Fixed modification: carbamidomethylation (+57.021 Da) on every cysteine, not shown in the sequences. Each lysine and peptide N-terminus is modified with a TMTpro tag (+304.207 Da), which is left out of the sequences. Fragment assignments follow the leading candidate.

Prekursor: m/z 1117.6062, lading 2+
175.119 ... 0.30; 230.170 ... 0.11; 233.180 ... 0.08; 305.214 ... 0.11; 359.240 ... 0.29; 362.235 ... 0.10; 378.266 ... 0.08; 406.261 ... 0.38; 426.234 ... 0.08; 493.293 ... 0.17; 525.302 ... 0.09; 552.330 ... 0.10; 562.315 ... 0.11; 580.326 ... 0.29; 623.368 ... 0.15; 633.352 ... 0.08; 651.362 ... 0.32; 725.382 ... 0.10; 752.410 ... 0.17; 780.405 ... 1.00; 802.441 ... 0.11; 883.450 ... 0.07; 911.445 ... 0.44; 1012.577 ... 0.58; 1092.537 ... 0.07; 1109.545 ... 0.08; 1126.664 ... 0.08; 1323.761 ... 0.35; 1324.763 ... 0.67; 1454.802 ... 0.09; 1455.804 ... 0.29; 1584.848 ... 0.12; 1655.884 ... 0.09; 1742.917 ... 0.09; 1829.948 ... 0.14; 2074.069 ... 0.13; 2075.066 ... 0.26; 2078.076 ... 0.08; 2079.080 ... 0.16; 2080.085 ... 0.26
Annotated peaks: y1 175.119, y3 359.240, y8 802.441, y10 1012.577, y13 1323.761, y14 1454.802, b1 406.261, b2 493.293, b3 580.326, b4 651.362, b5 780.405, b6 911.445, b8 1109.545, b3-H2O 562.315, b4-H2O 633.352, a1 378.266, a3 552.330, a4 623.368, a5 752.410, a6 883.450, internal-PLGSA 426.234, internal-PLGSAV 525.302, cleaved tag 305.214
Match: TSSAEMPTIPLGSAVEAIR
Assignment confidence: very high
Chemical formula: C90[13C]7H165N23[15N]2O32S
Mass error: +1.3 ppm
Backbone bonds with an ion: 11 of 18
Taxon: Rattus norvegicus
Neutral mass: 2233.198 Da
Residues the ladder does not order: P7-T8, P10-L11, G12-E16, A17-I18

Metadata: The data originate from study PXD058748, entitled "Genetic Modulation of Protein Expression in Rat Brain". The sample comes from Rattus norvegicus. The sample: material: whole brain. Digestion enzyme: trypsin. Acquisition details: instrument Orbitrap Fusion, fragmentation HCD.